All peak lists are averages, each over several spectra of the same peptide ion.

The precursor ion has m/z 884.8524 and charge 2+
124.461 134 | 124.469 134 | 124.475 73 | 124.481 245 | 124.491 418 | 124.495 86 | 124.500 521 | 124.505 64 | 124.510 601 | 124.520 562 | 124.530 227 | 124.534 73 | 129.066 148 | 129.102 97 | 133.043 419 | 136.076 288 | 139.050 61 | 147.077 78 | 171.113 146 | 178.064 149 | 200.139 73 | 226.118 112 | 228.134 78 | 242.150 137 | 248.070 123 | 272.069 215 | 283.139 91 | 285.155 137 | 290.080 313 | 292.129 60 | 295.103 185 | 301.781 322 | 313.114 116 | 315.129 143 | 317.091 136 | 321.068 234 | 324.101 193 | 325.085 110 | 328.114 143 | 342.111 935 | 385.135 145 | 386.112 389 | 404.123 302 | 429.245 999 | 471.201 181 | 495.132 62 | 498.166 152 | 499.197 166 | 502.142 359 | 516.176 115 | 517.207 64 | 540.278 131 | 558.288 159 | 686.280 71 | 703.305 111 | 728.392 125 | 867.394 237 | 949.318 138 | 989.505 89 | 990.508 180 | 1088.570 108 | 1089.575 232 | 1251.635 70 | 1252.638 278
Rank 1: QADSMLGVQYSSC[+57.0215]C[+57.0215]Y (90%)
Molecular formula: C72H109N19O27S3
Intensity explained: 22%
Source protein: LPS-assembly protein LptD (lptD, P31554)
Organism: Escherichia coli
Residues whose order the peaks leave open: Q1-D3, S4-G7, V8-S12, C14-Y15
Marked peaks:
124.461 134 <?> | 124.469 134 <?> | 124.475 73 <?> | 124.481 245 <?> | 124.491 418 <?> | 124.495 86 <?> | 124.500 521 <?> | 124.505 64 <?> | 124.510 601 <?> | 124.520 562 <?> | 124.530 227 <?> | 124.534 73 <?> | 129.066 148 <?> | 129.102 97 <?> | 133.043 419 <Imm-C(cam)> | 136.076 288 <Imm-Y> | 139.050 61 <?> | 147.077 78 <?> | 171.113 146 <?> | 178.064 149 <?> | 200.139 73 <?> | 226.118 112 <?> | 228.134 78 <?> | 242.150 137 <?> | 248.070 123 <?> | 272.069 215 <?> | 283.139 91 <?> | 285.155 137 <?> | 290.080 313 <?> | 292.129 60 <?> | 295.103 185 <?> | 301.781 322 <?> | 313.114 116 <?> | 315.129 143 <b3> | 317.091 136 <?> | 321.068 234 <?> | 324.101 193 <y2-H2O> | 325.085 110 <?> | 328.114 143 <?> | 342.111 935 <y2> | 385.135 145 <b4-NH3> | 386.112 389 <?> | 404.123 302 <?> | 429.245 999 <?> | 471.201 181 <?> | 495.132 62 <?> | 498.166 152 <?> | 499.197 166 <?> | 502.142 359 <y3> | 516.176 115 <b5-NH3> | 517.207 64 <?> | 540.278 131 <?> | 558.288 159 <?> | 686.280 71 <b7-NH3> | 703.305 111 <b7> | 728.392 125 <?> | 867.394 237 <?> | 949.318 138 <y7-H2O> | 989.505 89 <?> | 990.508 180 <?> | 1088.570 108 <?> | 1089.575 232 <?> | 1251.635 70 <?> | 1252.638 278 <?>

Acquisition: The sample is from Escherichia coli. The peptide ions were fragmented by HCD.